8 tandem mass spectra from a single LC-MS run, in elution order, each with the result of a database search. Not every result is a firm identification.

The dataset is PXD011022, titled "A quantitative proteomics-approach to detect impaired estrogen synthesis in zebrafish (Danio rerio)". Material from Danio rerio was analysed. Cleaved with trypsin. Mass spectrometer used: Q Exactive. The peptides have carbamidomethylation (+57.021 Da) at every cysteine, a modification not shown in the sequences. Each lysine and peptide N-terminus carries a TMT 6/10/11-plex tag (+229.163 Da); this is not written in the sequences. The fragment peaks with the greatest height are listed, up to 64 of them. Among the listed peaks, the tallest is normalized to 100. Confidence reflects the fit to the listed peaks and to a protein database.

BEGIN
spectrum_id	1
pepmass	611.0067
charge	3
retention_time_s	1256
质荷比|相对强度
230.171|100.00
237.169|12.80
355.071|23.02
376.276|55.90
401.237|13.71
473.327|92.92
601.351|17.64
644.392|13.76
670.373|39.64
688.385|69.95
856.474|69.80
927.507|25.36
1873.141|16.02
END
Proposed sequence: GNLSSPAAIM(+15.99)GNPK
How sure: very strong, 99%
Alternative assignments: none
Explained intensity: 93%
Annotated peaks: 230.171 = cleaved tag, 237.169 = y2++, 376.276 = y1, 401.237 = b2, 473.327 = y2, 601.351 = b4, 644.392 = y4, 670.373 = b5-H2O, 688.385 = b5, 856.474 = b7, 927.507 = b8

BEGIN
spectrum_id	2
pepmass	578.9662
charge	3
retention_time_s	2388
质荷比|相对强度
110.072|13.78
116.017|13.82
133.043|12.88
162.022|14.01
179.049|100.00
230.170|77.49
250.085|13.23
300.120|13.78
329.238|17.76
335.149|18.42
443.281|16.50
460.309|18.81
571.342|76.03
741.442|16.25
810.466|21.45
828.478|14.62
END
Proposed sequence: VNQIGSVTESIQAC
How sure: weak, 50%
Alternative assignments: VNQIGSVTESLQAC (weak, 50%)
I/L variants: identical fragment masses.
Annotated peaks (first sequence): 133.043 = C(cam) immonium, 179.049 = y1, 230.170 = cleaved tag, 250.085 = y2, 329.238 = b1, 443.281 = b2, 571.342 = b3, 741.442 = b5, 810.466 = b6-H2O, 828.478 = b6

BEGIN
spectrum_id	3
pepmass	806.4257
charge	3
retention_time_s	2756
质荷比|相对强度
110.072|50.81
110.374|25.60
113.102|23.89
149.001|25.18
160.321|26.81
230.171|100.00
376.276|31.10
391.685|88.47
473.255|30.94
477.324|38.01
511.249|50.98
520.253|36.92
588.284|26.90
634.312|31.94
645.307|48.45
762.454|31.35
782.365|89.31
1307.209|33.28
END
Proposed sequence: QDN(+0.98)GHLGSVEFIQADVTK
How sure: very strong, 98%
Alternative assignments: none
Explained intensity: 83%
Annotated peaks: 110.072 = H immonium, 230.171 = cleaved tag, 376.276 = y1, 391.685 = b5++, 473.255 = b2, 477.324 = y2, 511.249 = b8-H2O++, 520.253 = b8++, 588.284 = b3, 634.312 = b10++, 645.307 = b4, 762.454 = y5, 782.365 = b5

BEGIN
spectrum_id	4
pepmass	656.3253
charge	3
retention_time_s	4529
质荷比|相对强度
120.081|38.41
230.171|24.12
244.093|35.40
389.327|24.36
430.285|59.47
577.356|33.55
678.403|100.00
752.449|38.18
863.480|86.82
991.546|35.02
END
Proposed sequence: LSFTGQQINEAACDLA
How sure: strong, 90%
Alternative assignments: none
Explained intensity: 87%
Annotated peaks: 120.081 = F immonium, 230.171 = cleaved tag, 244.093 = int. NE, 430.285 = b2, 577.356 = b3, 678.403 = b4, 863.480 = b6, 991.546 = b7

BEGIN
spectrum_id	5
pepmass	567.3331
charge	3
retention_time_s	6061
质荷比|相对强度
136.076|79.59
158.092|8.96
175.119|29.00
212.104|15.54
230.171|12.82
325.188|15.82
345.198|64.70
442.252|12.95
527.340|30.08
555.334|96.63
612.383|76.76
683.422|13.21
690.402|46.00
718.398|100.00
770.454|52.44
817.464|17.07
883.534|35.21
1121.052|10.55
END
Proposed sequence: DPLYVLSAPNLLR
How sure: very strong, 99%
Alternative assignments: none
Explained intensity: 99%
Annotated peaks: 136.076 = Y immonium, 158.092 = y1-NH3, 175.119 = y1, 212.104 = int. PN, 230.171 = cleaved tag, 325.188 = int. PNL, 345.198 = b1, 442.252 = b2, 527.340 = a3, 555.334 = b3, 612.383 = y5, 683.422 = y6, 690.402 = a4, 718.398 = b4, 770.454 = y7, 817.464 = b5, 883.534 = y8

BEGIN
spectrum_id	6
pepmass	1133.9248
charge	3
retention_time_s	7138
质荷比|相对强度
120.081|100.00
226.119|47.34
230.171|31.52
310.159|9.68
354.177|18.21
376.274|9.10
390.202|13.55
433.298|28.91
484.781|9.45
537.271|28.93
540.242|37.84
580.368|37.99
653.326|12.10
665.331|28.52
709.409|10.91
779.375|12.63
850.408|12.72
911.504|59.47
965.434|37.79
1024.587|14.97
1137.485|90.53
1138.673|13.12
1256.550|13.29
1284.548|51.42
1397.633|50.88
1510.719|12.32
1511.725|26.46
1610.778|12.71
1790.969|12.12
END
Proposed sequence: CFQNADGDFLIVPQQGEILITTEFGK picked at isotope +1
How sure: strong, 95%
Alternative assignments: none
Explained intensity: 93%
Annotated peaks: 120.081 = F immonium, 226.119 = int. PQ, 230.171 = cleaved tag, 354.177 = int. PQQ, 376.274 = y1, 390.202 = b1, 433.298 = y2, 537.271 = b2, 540.242 = int. PQQGE, 580.368 = y3, 653.326 = int. PQQGEI, 665.331 = b3, 709.409 = y4, 779.375 = b4, 850.408 = b5, 911.504 = y6, 965.434 = b6, 1024.587 = y7, 1137.485 = b8, 1256.550 = a9, 1284.548 = b9, 1397.633 = b10, 1510.719 = b11, 1511.725 = b11 isotope

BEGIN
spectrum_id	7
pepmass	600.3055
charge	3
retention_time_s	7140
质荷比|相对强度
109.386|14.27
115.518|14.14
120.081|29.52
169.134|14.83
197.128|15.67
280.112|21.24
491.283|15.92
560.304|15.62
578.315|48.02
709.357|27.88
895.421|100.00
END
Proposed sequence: NFSMADVVCFPVIA
How sure: strong, 85%
Alternative assignments: none
Explained intensity: 84%
Annotated peaks: 120.081 = F immonium, 169.134 = int. PV-CO, 197.128 = int. PV, 491.283 = b2, 560.304 = b3-H2O, 578.315 = b3, 709.357 = b4, 895.421 = b6

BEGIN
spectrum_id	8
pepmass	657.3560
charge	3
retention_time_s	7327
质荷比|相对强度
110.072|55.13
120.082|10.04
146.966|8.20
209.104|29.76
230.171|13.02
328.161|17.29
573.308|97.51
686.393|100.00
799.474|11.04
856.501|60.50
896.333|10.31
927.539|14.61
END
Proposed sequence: IDDLLGALSSLSDLHAT
How sure: strong, 90%
Alternative assignments: none
Explained intensity: 93%
Annotated peaks: 110.072 = H immonium, 209.104 = int. HA, 230.171 = cleaved tag, 328.161 = y3, 573.308 = b3, 686.393 = b4, 799.474 = b5, 856.501 = b6, 927.539 = b7